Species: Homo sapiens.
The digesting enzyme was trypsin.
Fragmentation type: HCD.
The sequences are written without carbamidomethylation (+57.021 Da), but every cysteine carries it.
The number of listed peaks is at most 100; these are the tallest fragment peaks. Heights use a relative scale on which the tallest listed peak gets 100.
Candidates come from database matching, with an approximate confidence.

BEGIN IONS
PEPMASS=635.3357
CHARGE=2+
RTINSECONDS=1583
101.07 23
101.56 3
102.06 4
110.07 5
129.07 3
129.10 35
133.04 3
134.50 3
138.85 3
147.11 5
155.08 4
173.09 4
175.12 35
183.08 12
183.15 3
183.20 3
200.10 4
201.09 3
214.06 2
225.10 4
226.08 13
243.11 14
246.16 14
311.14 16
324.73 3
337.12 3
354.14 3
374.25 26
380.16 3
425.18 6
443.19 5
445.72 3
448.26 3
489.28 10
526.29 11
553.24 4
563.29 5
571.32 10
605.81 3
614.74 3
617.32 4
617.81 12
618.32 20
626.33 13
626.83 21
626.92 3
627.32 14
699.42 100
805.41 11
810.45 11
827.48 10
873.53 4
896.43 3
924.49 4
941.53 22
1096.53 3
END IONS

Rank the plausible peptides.
  EAQNQPIDKAR 99%

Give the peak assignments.
175.12: y1, 246.16: y2, 374.25: y3, 489.28: y4, 699.42: y6, 827.48: y7, 941.53: y8, 201.09: b2, 443.19: b4, 810.45: y7-NH3, 924.49: y8-NH3, 526.29: y9-H2O++, 183.08: b2-H2O, 311.14: b3-H2O, 425.18: b4-H2O, 553.24: b5-H2O, 102.06: a1, 173.09: a2, 626.33: prec-H2O++, 200.10: int. AQ, 243.11: int. QN, 101.07: imm. Q

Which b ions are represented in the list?
b2 and b4.

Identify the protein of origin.
Cleavage stimulation factor subunit 3 (CSTF3, Q12996), residues 41 to 51.

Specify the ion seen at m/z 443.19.
The m/z 443.19 peak is b4, meaning the first 4 residues (EAQN), charge 1+.